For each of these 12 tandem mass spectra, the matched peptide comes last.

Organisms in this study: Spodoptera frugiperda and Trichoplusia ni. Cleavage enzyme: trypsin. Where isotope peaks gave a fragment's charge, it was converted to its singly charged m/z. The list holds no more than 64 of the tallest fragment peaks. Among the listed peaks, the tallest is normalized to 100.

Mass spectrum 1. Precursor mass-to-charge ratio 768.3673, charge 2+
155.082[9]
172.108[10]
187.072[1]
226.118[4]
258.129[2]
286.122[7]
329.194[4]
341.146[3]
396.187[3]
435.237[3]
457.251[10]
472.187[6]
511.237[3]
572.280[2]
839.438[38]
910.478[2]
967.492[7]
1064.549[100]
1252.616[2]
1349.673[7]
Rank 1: GEPGMPGAPGLDGAPGR (near certain)
Molecular formula: C64H102N20O22S; Monoisotopic mass: 1534.7198 Da; Measured neutral mass: 1534.720 Da
Explained peaks: 329.194 is y3 +PGR, 457.251 is y5 +GA, 572.280 is y6 +D, 839.438 is y9 +PGL, 910.478 is y10 +A, 967.492 is y11 +G, 1064.549 is y12 +P, 1252.616 is y14 +GM, 1349.673 is y15 +P, 187.072 is b2 +GE, 341.146 is b4 +PG, 472.187 is b5 +M, 155.082 is PG internal, 226.118 is PGA internal, 286.122 is PGM internal, 511.237 is PGMPGA internal

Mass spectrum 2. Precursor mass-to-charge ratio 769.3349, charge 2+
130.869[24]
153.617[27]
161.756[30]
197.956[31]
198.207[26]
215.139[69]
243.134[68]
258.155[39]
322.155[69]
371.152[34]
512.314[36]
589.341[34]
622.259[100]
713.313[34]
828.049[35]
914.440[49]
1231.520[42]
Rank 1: IEEGMDQINADM(ox)R (very likely)
Molecular formula: C60H100N18O25S2; Monoisotopic mass: 1536.6548 Da; Measured neutral mass: 1536.655 Da
Explained peaks: 322.155 is y2 +M(ox)R, 622.259 is y5 +NAD, 243.134 is b2 +IE, 258.155 is y2-CH4SO, 215.139 is a2

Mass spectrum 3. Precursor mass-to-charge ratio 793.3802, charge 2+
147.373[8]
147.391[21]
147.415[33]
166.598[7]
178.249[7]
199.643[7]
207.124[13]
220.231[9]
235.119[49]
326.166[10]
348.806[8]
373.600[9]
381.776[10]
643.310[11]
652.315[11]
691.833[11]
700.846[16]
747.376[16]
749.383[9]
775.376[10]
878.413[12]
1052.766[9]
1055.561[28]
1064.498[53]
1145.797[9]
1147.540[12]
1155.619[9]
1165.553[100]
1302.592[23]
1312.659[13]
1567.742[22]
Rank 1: VSPHTWMGVSNNTR (very likely)
Molecular formula: C67H104N22O21S; Monoisotopic mass: 1584.7467 Da; Measured neutral mass: 1584.746 Da
Explained peaks: 747.376 is y7, 878.413 is y8 +M, 1064.498 is y9 +W, 1165.553 is y10 +T, 1302.592 is y11 +H, 1147.540 is y10-H2O

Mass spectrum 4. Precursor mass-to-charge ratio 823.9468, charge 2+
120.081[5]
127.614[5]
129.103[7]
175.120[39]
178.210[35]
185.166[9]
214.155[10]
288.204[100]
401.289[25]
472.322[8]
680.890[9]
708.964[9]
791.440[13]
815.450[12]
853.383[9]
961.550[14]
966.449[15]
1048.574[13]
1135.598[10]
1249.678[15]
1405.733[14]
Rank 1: QLGVNSSGLDGFALIR (near certain)
Molecular formula: C72H119N21O23; Monoisotopic mass: 1645.8788 Da; Measured neutral mass: 1645.879 Da
Explained peaks: 175.120 is y1 +R, 288.204 is y2 +I, 401.289 is y3 +L, 472.322 is y4 +A, 791.440 is y7 +DGF, 961.550 is y9 +GL, 1048.574 is y10 +S, 1135.598 is y11 +S, 1249.678 is y12 +N, 1405.733 is y14 +GV, 214.155 is a2, 120.081 is Imm-F

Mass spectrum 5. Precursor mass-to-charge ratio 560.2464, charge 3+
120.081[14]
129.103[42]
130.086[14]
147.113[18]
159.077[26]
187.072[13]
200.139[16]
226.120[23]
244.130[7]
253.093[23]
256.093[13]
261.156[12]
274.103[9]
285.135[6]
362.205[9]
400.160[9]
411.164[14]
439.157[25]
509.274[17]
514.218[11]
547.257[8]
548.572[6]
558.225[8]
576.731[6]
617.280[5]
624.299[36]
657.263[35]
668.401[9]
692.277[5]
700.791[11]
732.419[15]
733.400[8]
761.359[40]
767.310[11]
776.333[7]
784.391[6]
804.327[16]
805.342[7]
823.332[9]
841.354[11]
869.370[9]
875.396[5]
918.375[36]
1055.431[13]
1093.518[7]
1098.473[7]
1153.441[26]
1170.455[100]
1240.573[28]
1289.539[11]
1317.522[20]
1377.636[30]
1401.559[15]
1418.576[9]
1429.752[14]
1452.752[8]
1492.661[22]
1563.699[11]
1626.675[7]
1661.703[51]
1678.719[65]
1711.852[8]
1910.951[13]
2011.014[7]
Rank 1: DADHFAFNHDFTNK (near certain)
Molecular formula: C75H99N21O24; Monoisotopic mass: 1677.7172 Da; Measured neutral mass: 1677.717 Da
Explained peaks: 147.113 is y1 +K, 261.156 is y2 +N, 362.205 is y3 +T, 509.274 is y4 +F, 624.299 is y5 +D, 761.359 is y6 +H, 875.396 is y7 +N, 547.257 is y9^2 +AF, 1240.573 is y10 +F, 1377.636 is y11 +H, 1492.661 is y12 +D, 1563.699 is y13 +A, 187.072 is b2 +DA, 439.157 is b4 +DH, 657.263 is b6 +FA, 804.327 is b7 +F, 918.375 is b8 +N, 1055.431 is b9 +H, 1170.455 is b10 +D, 1317.522 is b11 +F, 1418.576 is b12 +T, 129.103 is y1-H2O, 130.086 is y1-NH3, 244.130 is y2-NH3, 1153.441 is b10-NH3, 576.731 is b10-H2O^2, 1401.559 is b12-NH3, 700.791 is b12-H2O^2, 159.077 is a2, 274.103 is a3, 411.164 is a4, 776.333 is a7, 1289.539 is a11, 1678.719 is prec, 253.093 is DH internal, 285.135 is HF internal, 400.160 is DHF internal, 120.081 is Imm-F

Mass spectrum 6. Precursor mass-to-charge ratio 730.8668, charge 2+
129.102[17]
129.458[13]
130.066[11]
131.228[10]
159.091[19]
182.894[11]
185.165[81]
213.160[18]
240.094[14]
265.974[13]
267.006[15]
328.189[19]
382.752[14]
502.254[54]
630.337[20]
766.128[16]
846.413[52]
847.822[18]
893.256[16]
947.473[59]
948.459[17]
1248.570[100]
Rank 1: IVDWTSEKPEKE (near certain)
Molecular formula: C65H101N15O23; Monoisotopic mass: 1459.7195 Da; Measured neutral mass: 1459.719 Da
Explained peaks: 502.254 is y4, 630.337 is y5 +K, 846.413 is y7 +SE, 947.473 is y8 +T, 1248.570 is y10 +DW, 213.160 is b2 +IV, 328.189 is b3 +D, 185.165 is a2, 159.091 is Imm-W

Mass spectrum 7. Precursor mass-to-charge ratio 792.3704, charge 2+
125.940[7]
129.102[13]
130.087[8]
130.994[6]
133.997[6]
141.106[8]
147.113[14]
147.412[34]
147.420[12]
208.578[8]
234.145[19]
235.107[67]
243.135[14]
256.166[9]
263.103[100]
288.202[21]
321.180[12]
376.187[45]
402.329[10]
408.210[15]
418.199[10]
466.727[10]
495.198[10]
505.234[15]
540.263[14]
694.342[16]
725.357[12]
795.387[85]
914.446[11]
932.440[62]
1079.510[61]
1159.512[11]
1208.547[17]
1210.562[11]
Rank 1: DFLEFHTTNASSSK (near certain)
Molecular formula: C69H102N18O25; Monoisotopic mass: 1582.7264 Da; Measured neutral mass: 1582.726 Da
Explained peaks: 147.113 is y1 +K, 234.145 is y2 +S, 321.180 is y3 +S, 408.210 is y4 +S, 694.342 is y7 +TNA, 795.387 is y8 +T, 932.440 is y9 +H, 466.727 is y9^2, 1079.510 is y10 +F, 540.263 is y10^2, 1208.547 is y11 +E, 263.103 is b2 +DF, 376.187 is b3 +L, 505.234 is b4 +E, 129.102 is y1-H2O, 130.087 is y1-NH3, 914.446 is y9-H2O, 1159.512 is b10-NH3, 235.107 is a2, 243.135 is LE internal

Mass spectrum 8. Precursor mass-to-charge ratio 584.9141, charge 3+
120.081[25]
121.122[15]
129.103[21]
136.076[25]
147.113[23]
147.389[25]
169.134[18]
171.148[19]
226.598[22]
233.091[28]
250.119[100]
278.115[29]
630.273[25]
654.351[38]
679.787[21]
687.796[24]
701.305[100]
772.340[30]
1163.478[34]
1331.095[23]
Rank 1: NYTPNEDFAAC(cam)EGHK (near certain)
Molecular formula: C74H105N21O27S; Monoisotopic mass: 1751.7209 Da; Measured neutral mass: 1751.720 Da
Explained peaks: 147.113 is y1 +K, 630.273 is y5, 701.305 is y6 +A, 772.340 is y7 +A, 1163.478 is y10 +EDF, 687.796 is y12^2 +PN, 278.115 is b2 +NY, 129.103 is y1-H2O, 250.119 is a2, 120.081 is Imm-F, 136.076 is Imm-Y

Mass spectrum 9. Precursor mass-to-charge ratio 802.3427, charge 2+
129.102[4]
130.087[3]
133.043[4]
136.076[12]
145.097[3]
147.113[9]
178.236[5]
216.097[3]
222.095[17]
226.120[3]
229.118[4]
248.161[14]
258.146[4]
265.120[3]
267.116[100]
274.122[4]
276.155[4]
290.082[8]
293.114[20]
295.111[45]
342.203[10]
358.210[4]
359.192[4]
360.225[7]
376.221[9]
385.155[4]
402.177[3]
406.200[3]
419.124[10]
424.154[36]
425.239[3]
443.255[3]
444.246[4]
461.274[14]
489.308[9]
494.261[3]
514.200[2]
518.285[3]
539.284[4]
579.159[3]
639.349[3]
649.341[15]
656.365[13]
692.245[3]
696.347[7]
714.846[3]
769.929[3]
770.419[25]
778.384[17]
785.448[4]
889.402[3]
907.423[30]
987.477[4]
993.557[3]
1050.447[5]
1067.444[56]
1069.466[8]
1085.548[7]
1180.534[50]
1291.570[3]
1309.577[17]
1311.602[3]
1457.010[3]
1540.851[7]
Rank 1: MYELC(cam)EEC(cam)LQTK (near certain)
Molecular formula: C66H106N16O24S3; Monoisotopic mass: 1602.6728 Da; Measured neutral mass: 1602.671 Da
Explained peaks: 147.113 is y1 +K, 248.161 is y2 +T, 376.221 is y3 +Q, 489.308 is y4 +L, 649.341 is y5 +C(cam), 778.384 is y6 +E, 907.423 is y7 +E, 1067.444 is y8 +C(cam), 1180.534 is y9 +L, 1309.577 is y10 +E, 295.111 is b2 +MY, 424.154 is b3 +E, 129.102 is y1-H2O, 130.087 is y1-NH3, 358.210 is y3-H2O, 359.192 is y3-NH3, 889.402 is y7-H2O, 1291.570 is y10-H2O, 267.116 is a2, 265.120 is YE-CO internal, 274.122 is LC(cam) internal, 290.082 is C(cam)E internal, 293.114 is YE internal, 406.200 is YEL internal, 419.124 is C(cam)EE internal, 133.043 is Imm-C(cam), 136.076 is Imm-Y

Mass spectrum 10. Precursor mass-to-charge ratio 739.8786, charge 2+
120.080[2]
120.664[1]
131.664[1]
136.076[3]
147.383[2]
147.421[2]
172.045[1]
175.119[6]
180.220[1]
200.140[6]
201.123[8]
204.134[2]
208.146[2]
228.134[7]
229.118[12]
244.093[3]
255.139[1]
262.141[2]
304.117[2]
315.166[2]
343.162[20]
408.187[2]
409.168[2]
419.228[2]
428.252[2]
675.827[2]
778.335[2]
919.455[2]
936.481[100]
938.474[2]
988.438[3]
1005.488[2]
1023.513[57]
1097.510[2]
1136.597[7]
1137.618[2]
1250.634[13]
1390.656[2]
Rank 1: VENLSPSSEYVVR (very likely)
Molecular formula: C64H103N17O23; Monoisotopic mass: 1477.7413 Da; Measured neutral mass: 1477.743 Da
Explained peaks: 175.119 is y1 +R, 936.481 is y8, 1023.513 is y9 +S, 1136.597 is y10 +L, 1250.634 is y11 +N, 229.118 is b2 +VE, 343.162 is b3 +N, 919.455 is y8-NH3, 201.123 is a2, 315.166 is a3, 200.140 is NL-CO internal, 228.134 is NL internal, 244.093 is EN internal, 304.117 is SSE internal, 136.076 is Imm-Y

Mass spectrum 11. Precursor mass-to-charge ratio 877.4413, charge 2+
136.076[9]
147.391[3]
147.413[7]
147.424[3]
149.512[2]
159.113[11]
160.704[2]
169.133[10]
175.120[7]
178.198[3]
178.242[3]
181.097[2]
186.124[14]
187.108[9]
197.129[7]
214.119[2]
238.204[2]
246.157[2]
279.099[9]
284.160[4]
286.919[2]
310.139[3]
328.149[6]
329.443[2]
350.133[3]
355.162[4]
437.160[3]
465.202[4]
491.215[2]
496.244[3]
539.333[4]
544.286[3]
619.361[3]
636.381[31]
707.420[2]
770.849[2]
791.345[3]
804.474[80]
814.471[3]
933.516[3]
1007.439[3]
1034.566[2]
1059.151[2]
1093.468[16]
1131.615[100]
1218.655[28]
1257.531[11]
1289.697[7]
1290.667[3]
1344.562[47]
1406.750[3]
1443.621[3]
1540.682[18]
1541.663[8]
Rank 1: SVYDASPTEPAPPPVAR (near certain)
Molecular formula: C78H120N20O26; Monoisotopic mass: 1752.8683 Da; Measured neutral mass: 1752.868 Da
Explained peaks: 175.120 is y1 +R, 246.157 is y2 +A, 539.333 is y5 +PPV, 636.381 is y6 +P, 707.420 is y7 +A, 804.474 is y8 +P, 933.516 is y9 +E, 1034.566 is y10 +T, 1131.615 is y11 +P, 1218.655 is y12 +S, 1289.697 is y13 +A, 187.108 is b2 +SV, 465.202 is b4 +YD, 619.361 is y6-NH3, 159.113 is a2, 169.133 is PV-CO internal, 197.129 is PV internal, 279.099 is YD internal, 310.139 is PTE-H2O internal, 328.149 is PTE internal, 350.133 is YDA internal, 496.244 is PTEPA internal, 136.076 is Imm-Y

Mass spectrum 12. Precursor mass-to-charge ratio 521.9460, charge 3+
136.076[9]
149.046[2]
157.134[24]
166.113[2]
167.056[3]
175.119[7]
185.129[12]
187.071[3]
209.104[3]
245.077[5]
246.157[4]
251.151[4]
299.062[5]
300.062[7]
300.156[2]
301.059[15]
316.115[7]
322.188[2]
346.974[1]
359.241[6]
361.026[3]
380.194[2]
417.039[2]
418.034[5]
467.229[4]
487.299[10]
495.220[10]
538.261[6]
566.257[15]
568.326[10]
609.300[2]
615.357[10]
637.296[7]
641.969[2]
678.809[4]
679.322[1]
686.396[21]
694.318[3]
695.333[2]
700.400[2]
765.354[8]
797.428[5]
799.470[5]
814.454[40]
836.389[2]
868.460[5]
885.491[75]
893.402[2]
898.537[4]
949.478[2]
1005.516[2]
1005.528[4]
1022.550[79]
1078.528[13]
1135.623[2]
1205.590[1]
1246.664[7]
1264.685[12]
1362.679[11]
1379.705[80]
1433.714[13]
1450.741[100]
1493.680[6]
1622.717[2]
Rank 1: LADELHAQAQQLAR (near certain)
Molecular formula: C66H110N22O22; Monoisotopic mass: 1562.8165 Da; Measured neutral mass: 1562.816 Da
Explained peaks: 175.119 is y1 +R, 246.157 is y2 +A, 359.241 is y3 +L, 487.299 is y4 +Q, 615.357 is y5 +Q, 686.396 is y6 +A, 814.454 is y7 +Q, 885.491 is y8 +A, 1022.550 is y9 +H, 568.326 is y10^2 +L, 1264.685 is y11 +E, 1379.705 is y12 +D, 1450.741 is y13 +A, 185.129 is b2 +LA, 300.156 is b3 +D, 949.478 is b9, 1205.590 is b11 +QQ, 797.428 is y7-NH3, 868.460 is y8-NH3, 1005.528 is y9-NH3, 1246.664 is y11-H2O, 1362.679 is y12-NH3, 1433.714 is y13-NH3, 157.134 is a2, 187.071 is AD internal, 209.104 is HA internal, 245.077 is DE internal, 251.151 is LH internal, 316.115 is ADE internal, 322.188 is LHA internal, 380.194 is ELH internal, 495.220 is DELH internal